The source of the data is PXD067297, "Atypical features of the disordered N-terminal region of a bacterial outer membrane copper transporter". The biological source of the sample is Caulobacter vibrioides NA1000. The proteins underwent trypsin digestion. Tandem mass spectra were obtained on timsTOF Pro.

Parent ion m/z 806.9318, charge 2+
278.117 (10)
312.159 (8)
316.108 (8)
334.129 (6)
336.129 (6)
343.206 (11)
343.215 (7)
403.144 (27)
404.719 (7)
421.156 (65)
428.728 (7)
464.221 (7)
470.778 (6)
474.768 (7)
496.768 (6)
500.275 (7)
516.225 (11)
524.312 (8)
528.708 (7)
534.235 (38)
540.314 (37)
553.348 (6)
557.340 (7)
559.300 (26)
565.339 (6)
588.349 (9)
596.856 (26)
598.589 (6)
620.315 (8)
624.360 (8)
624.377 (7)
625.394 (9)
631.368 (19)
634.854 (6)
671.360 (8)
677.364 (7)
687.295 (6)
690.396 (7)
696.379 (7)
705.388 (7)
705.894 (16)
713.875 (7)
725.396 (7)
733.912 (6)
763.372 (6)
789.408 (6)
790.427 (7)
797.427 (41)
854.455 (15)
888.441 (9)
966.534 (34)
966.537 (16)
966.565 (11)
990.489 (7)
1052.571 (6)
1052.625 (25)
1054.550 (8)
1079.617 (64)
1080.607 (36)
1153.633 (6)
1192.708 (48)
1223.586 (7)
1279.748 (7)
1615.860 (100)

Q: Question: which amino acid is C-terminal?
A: E, that is, glutamate.

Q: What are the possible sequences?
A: SVRPIAGDGLLLSEGE - very high

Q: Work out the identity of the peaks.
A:
334.129 → y3
421.156 → y4
534.235 → y5
713.875 → y14++
343.206 → b3
553.348 → b5
624.377 → b6
966.537 → b10
1079.617 → b11
540.314 → b11++
1192.708 → b12
596.856 → b12++
1279.748 → b13
316.108 → y3-H2O
403.144 → y4-H2O
516.225 → y5-H2O
474.768 → b10-H2O++
588.349 → b12-NH3++
631.368 → b13-H2O++
696.379 → b14-NH3++